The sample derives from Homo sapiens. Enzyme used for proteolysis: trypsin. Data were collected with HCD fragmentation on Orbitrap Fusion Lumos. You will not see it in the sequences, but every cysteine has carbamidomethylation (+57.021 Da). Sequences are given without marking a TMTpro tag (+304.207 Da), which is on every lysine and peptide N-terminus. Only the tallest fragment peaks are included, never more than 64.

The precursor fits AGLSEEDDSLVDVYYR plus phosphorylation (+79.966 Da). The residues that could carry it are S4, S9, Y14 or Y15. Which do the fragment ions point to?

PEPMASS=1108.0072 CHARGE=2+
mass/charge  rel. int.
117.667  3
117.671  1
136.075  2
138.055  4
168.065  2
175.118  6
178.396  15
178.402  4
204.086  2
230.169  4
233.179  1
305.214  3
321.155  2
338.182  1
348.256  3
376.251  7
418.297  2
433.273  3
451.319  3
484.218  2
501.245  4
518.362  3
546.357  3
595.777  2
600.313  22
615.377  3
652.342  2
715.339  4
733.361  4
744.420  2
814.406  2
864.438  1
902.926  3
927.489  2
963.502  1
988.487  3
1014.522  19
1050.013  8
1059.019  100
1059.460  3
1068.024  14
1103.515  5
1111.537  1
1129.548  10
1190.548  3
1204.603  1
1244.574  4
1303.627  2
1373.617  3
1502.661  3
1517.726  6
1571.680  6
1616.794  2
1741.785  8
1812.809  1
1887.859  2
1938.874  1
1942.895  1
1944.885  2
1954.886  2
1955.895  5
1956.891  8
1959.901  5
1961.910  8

Take y8 at 1014.522, y9 at 1129.548 and y10 at 1244.574: this evidence fits S4 and not S9. It is S4, and not Y14, that fits y4 at 600.313, y8 at 1014.522 and y9 at 1129.548. The signal assigned to y4 at 600.313, y8 at 1014.522 and y9 at 1129.548 is compatible with S4 and not with Y15. The site turns out to be S4: AGLS[Phospho]EEDDSLVDVYYR.

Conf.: 99%
Peak annotations: 136.08 is imm(Y), 175.12 is y1, 305.21 is tag ion, 321.16 is y2-NH3, 338.18 is y2, 348.26 is a1, 376.25 is b1, 433.27 is b2, 484.22 is y3-NH3, 501.25 is y3, 518.36 is a3, 546.36 is b3, 600.31 is y4, 615.38 is b4-H3PO4, 715.34 is y5, 744.42 is b5-H3PO4, 814.41 is y6, 927.49 is y7, 988.49 is b7-H3PO4, 1014.52 is y8, 1059.02 is prec-H3PO4++, 1103.52 is b8-H3PO4, 1111.54 is y9-H2O, 1129.55 is y9, 1190.55 is b9-H3PO4, 1244.57 is y10, 1303.63 is b10-H3PO4, 1373.62 is y11, 1502.66 is y12, 1517.73 is b12-H3PO4, 1571.68 is y13-H3PO4, 1616.79 is b13-H3PO4, 1741.79 is y15-H3PO4